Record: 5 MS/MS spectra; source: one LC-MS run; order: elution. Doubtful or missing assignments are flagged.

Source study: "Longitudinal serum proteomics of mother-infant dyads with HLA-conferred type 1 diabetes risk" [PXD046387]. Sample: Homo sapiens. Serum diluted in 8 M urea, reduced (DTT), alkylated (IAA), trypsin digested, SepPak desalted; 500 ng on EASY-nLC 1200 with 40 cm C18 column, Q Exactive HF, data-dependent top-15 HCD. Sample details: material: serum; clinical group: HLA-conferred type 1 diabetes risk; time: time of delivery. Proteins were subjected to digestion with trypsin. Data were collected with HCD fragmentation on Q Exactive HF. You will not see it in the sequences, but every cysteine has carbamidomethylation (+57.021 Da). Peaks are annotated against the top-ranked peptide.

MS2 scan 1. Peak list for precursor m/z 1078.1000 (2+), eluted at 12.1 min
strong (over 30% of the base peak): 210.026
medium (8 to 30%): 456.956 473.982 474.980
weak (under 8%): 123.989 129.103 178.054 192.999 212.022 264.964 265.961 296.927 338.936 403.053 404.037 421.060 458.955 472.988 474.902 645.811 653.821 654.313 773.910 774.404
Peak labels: none made
Possible peptides: unknown

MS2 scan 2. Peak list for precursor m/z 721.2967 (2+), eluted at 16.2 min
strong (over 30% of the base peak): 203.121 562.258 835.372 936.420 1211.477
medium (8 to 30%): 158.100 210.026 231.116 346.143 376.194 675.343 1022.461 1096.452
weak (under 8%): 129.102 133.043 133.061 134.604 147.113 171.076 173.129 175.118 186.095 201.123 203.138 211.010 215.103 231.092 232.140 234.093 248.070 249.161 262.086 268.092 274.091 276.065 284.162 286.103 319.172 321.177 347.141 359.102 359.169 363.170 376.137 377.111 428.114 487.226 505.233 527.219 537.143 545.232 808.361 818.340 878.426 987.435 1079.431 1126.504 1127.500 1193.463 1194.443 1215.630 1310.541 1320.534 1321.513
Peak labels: none made
Possible peptides: no peptide assigned

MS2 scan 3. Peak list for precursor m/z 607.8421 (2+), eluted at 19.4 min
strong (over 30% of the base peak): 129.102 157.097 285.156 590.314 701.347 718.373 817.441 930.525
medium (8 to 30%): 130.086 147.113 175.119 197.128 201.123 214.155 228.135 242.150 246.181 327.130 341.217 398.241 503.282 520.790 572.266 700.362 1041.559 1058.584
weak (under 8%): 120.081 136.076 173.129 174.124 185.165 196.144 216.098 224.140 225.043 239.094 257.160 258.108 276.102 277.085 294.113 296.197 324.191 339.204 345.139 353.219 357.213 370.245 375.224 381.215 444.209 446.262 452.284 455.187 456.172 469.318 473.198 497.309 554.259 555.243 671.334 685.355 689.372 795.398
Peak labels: none made
Possible peptides: unassigned

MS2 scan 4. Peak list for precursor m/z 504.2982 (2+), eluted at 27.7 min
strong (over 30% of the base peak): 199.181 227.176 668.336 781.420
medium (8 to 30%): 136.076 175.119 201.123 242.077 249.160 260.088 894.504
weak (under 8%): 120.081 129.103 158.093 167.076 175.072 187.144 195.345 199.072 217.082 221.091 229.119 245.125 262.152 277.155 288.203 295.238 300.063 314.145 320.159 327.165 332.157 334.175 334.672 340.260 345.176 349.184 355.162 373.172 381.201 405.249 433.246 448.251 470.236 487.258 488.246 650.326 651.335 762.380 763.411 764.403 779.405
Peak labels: 175.119 y1 +R; 668.336 y6; 334.672 y6++; 781.420 y7 +L; 894.504 y8 +L; 227.176 b2 +IL; 340.260 b3 +L; 158.093 y1-NH3; 650.326 y6-H2O; 763.411 y7-H2O; 199.181 a2; 120.081 immonium F
Possible peptides:
  ILLTFSTGR | likely, 65%

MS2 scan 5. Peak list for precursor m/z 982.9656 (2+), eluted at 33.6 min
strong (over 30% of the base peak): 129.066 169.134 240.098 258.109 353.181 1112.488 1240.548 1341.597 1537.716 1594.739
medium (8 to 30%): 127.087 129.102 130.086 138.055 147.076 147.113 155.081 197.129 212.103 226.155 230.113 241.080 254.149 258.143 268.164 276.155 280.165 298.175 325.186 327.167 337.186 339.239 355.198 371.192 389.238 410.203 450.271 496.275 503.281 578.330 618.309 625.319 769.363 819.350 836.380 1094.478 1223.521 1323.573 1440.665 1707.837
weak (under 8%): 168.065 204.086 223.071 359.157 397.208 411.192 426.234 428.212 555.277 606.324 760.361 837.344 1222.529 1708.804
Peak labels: none made
Possible peptides: not identified